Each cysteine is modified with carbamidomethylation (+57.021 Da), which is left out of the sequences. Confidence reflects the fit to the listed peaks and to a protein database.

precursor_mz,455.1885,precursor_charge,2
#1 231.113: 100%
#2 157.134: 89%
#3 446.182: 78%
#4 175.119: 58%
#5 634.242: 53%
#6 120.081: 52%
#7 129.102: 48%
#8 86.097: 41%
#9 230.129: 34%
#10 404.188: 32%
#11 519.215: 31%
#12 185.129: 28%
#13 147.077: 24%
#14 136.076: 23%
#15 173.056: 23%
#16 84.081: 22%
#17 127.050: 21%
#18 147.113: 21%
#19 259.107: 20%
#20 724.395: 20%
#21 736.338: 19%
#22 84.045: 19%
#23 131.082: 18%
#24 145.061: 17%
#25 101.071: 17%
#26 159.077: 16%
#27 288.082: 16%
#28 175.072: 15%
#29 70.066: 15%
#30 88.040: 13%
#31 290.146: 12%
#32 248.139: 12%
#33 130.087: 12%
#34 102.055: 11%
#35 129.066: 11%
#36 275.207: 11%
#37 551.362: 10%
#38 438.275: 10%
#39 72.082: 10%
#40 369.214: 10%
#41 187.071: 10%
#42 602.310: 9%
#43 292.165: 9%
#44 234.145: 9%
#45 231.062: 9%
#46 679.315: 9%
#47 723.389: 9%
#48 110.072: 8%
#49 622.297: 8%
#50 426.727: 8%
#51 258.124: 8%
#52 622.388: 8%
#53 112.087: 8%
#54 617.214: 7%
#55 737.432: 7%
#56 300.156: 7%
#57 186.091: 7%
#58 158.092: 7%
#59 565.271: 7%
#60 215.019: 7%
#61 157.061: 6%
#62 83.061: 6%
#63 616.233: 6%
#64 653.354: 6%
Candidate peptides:
#1 QFDDNDR, confident, 99%
Elemental formula: C36H52N12O16
Theoretical neutral mass: 908.3624 Da
Mass error: +0.0 ppm
Explained intensity: 34%
Cleavages seen: 5 of 6
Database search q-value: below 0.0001
Organism: Ectocarpus siliculosus
Measured neutral mass: 908.362 Da
Order not fixed by the main ion series: Q1-F2
Interpreted peaks:
Q-NH3 immonium 84.045
D immonium 88.040
a1 101.071
R-NH3 immonium 112.087
F immonium 120.081
y1-NH3 158.092
y1 175.119
a2 248.139
b2-H2O 258.124
b2-NH3 259.107
y2 290.146
y3 404.188
p-H2O++ 446.182
y4 519.215
y5-H2O 616.233
y5-NH3 617.214
y5 634.242
Looks chimeric with: SSGGGGGFER, charge 2, m/z 455.70; its peaks: b2 175.072, y5 565.271, y6 622.297, y7 679.315, y8 736.338

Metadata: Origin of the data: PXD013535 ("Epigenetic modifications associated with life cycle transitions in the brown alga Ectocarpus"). Source species: Ectocarpus siliculosus. Sample conditions: strain: Ec32; material: histones from isolated nuclei; extract: acid-extracted histones, SDS-PAGE gel band, protease digest. Cleavage enzyme: trypsin. The fragmentation method was HCD, and the measurements were made on Q Exactive HF-X.